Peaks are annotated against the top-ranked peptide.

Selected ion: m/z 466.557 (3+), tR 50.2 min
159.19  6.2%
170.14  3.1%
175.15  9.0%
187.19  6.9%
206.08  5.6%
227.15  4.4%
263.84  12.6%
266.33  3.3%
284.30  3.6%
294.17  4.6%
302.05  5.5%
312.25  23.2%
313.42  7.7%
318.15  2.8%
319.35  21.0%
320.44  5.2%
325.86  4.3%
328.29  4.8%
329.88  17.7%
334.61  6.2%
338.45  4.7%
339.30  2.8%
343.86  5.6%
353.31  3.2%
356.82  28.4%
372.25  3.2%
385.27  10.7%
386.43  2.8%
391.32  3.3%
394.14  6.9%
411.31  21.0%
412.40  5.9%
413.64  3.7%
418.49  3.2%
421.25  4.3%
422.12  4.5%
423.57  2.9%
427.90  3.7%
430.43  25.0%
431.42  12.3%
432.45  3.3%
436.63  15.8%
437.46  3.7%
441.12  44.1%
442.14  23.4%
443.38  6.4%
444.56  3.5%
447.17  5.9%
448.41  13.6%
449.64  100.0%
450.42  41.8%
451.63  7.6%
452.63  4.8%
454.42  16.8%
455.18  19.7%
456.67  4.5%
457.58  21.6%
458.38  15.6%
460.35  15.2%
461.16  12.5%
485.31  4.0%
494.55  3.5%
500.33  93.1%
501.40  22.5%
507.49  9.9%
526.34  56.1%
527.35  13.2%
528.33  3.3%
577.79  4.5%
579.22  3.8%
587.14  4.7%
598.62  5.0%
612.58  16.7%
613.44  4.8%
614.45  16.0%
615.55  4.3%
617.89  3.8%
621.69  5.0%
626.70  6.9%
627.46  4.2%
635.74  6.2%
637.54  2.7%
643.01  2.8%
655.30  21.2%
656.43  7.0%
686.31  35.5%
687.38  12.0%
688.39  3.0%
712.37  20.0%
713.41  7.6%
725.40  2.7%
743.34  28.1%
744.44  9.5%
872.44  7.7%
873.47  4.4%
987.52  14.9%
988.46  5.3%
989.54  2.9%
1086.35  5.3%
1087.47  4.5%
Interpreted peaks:
y1	175.15
y2	312.25
y3	411.31
y4	526.34
y4^2	263.84
y5	655.30
y5^2	328.29
y6	712.37
y6^2	356.82
y7^2	449.64
y8^2	507.49
b3	385.27
b4	500.33
b5	686.31
b5^2	343.86
b6	743.34
b6^2	372.25
b7	872.44
b7^2	436.63
b8	987.52
y5-18^2	319.35
b6-18	725.40
b10^2 or y10-18^2	612.58
imm(W)	159.19
b3+i	386.43
y3+i	412.40
b4+i	501.40
y4+i	527.35
y5+i	656.43
b5+i	687.38
y6+i	713.41
b6+i	744.44
b7+i	873.47
b8+i	988.46
Suggested sequence: RLDDWGEDVHR
Estimated confidence: confident
Share of listed intensity explained: 56% | Bond coverage: 8 of 10 | Source protein: Pyruvate kinase 2 (PYK2, P52489) | Residues: 450-460 | Protein's organism: Saccharomyces cerevisiae | Observed mass: 1396.649 Da

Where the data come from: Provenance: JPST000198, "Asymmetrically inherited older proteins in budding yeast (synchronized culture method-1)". The biological source of the sample is Saccharomyces cerevisiae. Sample conditions: material: daughter cells; treatment: alpha-factor synchronization; time: one cell cycle after G1 release; fraction: fraction 5. Digestion was done with trypsin. These spectra were measured on LTQ Orbitrap. Fragments were measured at unit resolution, so match them within 0.5 m/z.